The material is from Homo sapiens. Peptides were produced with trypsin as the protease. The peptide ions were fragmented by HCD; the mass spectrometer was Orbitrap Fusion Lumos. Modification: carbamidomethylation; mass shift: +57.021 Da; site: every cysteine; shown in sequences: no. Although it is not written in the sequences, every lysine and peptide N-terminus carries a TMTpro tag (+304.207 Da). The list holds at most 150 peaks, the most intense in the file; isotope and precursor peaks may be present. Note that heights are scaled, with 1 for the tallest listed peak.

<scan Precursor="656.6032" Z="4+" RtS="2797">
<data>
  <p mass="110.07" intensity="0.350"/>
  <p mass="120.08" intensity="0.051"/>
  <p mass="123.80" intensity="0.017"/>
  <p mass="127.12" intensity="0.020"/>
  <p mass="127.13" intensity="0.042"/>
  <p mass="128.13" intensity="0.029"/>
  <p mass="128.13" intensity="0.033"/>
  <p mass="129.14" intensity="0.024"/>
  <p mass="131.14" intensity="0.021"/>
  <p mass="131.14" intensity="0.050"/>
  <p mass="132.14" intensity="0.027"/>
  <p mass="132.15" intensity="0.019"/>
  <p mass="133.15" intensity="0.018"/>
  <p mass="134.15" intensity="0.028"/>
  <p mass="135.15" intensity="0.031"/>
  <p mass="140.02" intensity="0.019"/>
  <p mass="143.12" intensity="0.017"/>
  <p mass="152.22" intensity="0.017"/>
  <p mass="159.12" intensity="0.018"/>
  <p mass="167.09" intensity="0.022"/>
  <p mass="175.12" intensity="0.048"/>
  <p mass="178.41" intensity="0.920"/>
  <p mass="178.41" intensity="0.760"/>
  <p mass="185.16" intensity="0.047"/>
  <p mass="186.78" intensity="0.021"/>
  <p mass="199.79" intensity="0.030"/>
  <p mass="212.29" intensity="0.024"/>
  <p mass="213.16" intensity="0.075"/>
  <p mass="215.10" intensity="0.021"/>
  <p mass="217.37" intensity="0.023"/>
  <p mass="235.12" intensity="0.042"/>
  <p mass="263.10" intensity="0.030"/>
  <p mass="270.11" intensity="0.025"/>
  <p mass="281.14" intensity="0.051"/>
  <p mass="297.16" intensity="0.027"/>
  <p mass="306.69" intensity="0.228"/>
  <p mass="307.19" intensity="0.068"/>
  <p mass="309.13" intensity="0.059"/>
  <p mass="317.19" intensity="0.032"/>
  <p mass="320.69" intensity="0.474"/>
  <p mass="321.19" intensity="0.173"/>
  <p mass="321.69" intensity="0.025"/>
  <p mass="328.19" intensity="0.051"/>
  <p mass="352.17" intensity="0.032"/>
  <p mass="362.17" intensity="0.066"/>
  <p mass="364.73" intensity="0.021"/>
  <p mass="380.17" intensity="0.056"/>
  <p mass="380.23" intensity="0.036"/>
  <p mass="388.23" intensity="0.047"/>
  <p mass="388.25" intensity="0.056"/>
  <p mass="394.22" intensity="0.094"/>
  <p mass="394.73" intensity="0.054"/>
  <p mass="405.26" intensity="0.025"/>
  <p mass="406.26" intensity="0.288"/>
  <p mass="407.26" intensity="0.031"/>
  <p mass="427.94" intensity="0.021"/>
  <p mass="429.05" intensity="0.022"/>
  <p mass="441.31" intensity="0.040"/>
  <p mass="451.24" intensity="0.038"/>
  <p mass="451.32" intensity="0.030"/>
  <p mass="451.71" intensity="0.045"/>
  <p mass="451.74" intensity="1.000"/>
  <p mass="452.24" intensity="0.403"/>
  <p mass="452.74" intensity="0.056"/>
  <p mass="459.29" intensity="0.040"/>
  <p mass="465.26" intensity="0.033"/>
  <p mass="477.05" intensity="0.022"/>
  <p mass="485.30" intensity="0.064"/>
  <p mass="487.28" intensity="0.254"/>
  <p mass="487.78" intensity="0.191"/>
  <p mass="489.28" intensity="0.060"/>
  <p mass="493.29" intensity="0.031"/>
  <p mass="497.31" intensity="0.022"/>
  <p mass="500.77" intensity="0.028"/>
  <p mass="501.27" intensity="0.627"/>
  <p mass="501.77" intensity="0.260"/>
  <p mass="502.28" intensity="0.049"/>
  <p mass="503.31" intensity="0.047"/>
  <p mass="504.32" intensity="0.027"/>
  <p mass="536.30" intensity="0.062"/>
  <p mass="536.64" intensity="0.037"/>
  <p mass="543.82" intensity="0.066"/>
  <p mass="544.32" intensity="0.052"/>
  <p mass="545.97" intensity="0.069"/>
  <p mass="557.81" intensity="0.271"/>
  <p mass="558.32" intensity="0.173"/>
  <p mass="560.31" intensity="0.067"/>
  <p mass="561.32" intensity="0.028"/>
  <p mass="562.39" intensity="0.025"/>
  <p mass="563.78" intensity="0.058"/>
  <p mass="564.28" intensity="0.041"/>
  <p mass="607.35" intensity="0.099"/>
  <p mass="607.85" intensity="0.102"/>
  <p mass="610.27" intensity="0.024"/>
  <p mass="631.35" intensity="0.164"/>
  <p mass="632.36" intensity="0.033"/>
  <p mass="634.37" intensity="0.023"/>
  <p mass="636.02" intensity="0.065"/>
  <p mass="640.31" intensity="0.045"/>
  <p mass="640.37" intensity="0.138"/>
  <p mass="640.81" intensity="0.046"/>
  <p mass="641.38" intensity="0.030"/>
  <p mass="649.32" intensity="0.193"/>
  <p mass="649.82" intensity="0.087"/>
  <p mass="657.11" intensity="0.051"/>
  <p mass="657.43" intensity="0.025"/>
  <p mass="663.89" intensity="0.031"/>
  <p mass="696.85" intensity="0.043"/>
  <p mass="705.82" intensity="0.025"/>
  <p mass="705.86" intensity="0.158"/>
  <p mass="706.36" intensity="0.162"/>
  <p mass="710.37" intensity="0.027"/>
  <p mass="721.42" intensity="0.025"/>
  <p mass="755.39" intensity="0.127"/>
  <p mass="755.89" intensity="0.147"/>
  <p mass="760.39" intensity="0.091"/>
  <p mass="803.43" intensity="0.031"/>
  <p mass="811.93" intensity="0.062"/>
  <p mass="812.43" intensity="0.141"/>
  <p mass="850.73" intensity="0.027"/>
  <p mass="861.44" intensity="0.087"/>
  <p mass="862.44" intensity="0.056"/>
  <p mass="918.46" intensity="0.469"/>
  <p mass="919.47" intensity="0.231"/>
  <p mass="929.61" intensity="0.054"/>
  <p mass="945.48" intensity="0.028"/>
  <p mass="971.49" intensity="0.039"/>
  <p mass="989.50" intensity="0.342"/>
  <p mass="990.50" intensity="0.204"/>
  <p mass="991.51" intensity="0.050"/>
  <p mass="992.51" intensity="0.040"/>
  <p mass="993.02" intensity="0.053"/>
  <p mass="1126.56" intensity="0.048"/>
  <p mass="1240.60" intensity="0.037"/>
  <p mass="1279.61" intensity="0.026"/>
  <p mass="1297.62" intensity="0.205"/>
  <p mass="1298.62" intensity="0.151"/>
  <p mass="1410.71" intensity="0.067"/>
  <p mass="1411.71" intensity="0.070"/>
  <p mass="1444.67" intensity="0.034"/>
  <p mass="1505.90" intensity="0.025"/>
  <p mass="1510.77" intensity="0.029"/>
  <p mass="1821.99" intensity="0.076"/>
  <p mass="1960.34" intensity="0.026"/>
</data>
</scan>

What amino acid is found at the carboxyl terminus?
Arginine [R].

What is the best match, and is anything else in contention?
TPHFDVIVIGGGHAGTEAATAAAR, 0.99

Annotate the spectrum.
110.07: immonium H, 120.08: immonium F, 127.12: tag reporter, 127.13: tag reporter, 128.13: tag reporter, 128.13: tag reporter, 129.14: tag reporter, 131.14: tag reporter, 131.14: tag reporter, 132.14: tag reporter, 132.15: tag reporter, 133.15: tag reporter, 134.15: tag reporter, 135.15: tag reporter, 175.12: y_1, 185.16: internal VI-CO, 213.16: internal VI, 215.10: internal DV, 235.12: internal PH, 263.10: internal FD, 309.13: internal GGGH, 317.19: y_3, 320.69: b_3++, 321.19: b_3++ isotope, 321.69: b_3++ 2nd isotope, 328.19: internal DVI, 362.17: internal FDV, 388.23: y_4, 394.22: b_4++, 394.73: b_4++ isotope, 406.26: b_1, 407.26: b_1 isotope, 451.74: b_5++, 452.24: b_5++ isotope, 452.74: b_5++ 2nd isotope, 485.30: b_2-H2O, 489.28: y_5, 501.27: b_6++, 501.77: b_6++ isotope, 502.28: b_6++ 2nd isotope, 503.31: b_2, 504.32: b_2 isotope, 557.81: b_7++, 558.32: b_7++ isotope, 560.31: y_6, 561.32: y_6 isotope, 563.78: y_12++, 564.28: y_12++ isotope, 607.35: b_8++, 607.85: b_8++ isotope, 631.35: y_7, 632.36: y_7 isotope, 640.31: y_15-H2O++, 640.37: b_3, 640.81: y_15-H2O++ isotope, 641.38: b_3 isotope, 649.32: y_15++, 649.82: y_15++ isotope, 663.89: b_9++, 696.85: y_16-H2O++, 705.86: y_16++, 706.36: y_16++ isotope, 755.39: y_17++, 755.89: y_17++ isotope, 760.39: y_8, 811.93: y_18++, 861.44: y_9, 862.44: y_9 isotope, 918.46: y_10, 919.47: y_10 isotope, 971.49: y_11-H2O, 989.50: y_11, 990.50: y_11 isotope, 991.51: y_11 2nd isotope, 992.51: y_11 3rd isotope, 1126.56: y_12, 1240.60: y_14, 1279.61: y_15-H2O, 1297.62: y_15, 1298.62: y_15 isotope, 1410.71: y_16, 1411.71: y_16 isotope

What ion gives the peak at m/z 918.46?
m/z 918.46 is y_10: the last 10 residues (GTEAATAAAR), charge 1+.

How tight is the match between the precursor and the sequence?
By calculation the m/z is 656.6032, which means an error of -0.1 ppm.

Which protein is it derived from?
5-taurinomethyluridine-[tRNA] synthase subunit MTO1, mitochondrial (MTO1, Q9Y2Z2), residues 34 to 57.

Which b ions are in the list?
b1, b2, b3, b4, b5, b6, b7, b8 and b9.